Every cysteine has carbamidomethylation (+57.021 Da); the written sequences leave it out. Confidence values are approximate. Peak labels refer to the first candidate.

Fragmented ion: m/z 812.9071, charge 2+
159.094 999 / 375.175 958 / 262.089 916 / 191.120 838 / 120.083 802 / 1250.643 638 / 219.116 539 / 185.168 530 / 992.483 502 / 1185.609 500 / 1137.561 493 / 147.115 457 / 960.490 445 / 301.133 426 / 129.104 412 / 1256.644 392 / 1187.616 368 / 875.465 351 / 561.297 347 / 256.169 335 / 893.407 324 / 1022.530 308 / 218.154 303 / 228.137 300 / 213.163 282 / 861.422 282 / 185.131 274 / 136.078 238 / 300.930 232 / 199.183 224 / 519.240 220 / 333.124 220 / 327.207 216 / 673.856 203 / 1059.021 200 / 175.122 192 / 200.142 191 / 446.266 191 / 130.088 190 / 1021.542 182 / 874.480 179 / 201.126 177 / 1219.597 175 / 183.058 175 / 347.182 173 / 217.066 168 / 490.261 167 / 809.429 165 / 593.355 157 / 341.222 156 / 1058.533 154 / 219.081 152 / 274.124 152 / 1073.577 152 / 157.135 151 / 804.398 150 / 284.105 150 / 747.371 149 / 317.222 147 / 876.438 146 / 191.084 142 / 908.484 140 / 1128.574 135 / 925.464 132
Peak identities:
m/z 120.083: imm F
m/z 129.104: y1-H2O
m/z 130.088: y1-NH3
m/z 147.115: y1
m/z 262.089: b2
m/z 341.222: int. NIL
m/z 347.182: a3
m/z 375.175: b3
m/z 490.261: y4
m/z 673.856: y12-NH3^2
m/z 804.398: precursor-NH3^2
m/z 875.465: y8
m/z 1022.530: y9
m/z 1137.561: y10
m/z 1250.643: y11
Plausible peptides:
- M[Oxidation]NILDFSNALDVEK, strong, 90%
Elemental formula: C70H113N17O25S; Calculated mass: 1623.7814 Da; Explained intensity: 32%; Cleavages seen: 7 of 13; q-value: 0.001; Protein: Heat-inducible transcription repressor HrcA (hrcA, A0A5F0N0W3); Residues: 237-250; Protein's organism: Carnobacterium divergens; Neutral mass: 1623.800 Da; Stretches of unproven order: M1-N2, S7-L10, D11-E13

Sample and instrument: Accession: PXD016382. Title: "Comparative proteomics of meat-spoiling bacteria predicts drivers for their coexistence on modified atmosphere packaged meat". Recorded for this sample: material: bacterial cells; medium: meat simulation medium; time: exponential growth phase. Digestion of the proteins employed trypsin. Acquisition details: instrument Q Exactive HF-X, fragmentation HCD.